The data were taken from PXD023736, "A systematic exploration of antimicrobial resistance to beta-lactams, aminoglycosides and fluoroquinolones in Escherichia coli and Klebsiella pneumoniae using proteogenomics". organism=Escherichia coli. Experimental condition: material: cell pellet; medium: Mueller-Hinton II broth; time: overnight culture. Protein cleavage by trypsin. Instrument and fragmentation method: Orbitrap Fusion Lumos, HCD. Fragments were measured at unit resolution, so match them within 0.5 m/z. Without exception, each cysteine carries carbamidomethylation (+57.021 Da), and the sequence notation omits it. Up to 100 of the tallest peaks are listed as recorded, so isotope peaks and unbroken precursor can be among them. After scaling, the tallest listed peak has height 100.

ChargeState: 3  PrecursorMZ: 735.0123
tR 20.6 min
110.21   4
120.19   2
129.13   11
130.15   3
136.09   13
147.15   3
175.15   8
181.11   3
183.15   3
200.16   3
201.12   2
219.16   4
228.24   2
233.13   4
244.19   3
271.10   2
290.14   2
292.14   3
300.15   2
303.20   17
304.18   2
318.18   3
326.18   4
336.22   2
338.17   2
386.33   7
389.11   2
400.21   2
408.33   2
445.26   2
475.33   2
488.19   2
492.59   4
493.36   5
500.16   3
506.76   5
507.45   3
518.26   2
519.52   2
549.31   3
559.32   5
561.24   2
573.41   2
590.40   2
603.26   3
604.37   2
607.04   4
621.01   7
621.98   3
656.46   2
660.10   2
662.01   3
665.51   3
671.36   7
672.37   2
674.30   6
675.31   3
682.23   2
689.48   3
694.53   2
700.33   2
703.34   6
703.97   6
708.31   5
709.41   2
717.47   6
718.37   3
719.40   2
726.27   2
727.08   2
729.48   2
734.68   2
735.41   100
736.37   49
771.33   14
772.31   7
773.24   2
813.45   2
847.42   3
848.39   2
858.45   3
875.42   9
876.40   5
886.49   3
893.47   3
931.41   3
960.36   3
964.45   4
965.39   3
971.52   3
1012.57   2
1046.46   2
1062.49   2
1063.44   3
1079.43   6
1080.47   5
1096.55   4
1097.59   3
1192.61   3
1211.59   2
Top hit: FIGHTM[Oxidation]ADAM[Oxidation]PLDPDKNAAR
Estimated confidence: very high, 99%
PTMs: oxidation on M6 and oxidation on M10; Formula: C93H147N27O31S2; Theoretical neutral mass: 2202.0198 Da; Explained intensity: 15%; Bond coverage: 10 of 19; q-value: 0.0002; From protein: Lipid-A-disaccharide synthase (lpxB, P10441); Protein positions: 163-182; Observed mass: 2202.015 Da
Matched peaks: 771.33 y7, 175.15 y1, 772.31 y7 13C, 386.33 y7^2, 674.30 y6, 703.34 b6, 559.32 y5, 233.13 a2, 110.21 imm. H, 1096.55 y10, 886.49 y8, 318.18 b3, 960.36 b9, 445.26 b8^2, 290.14 a3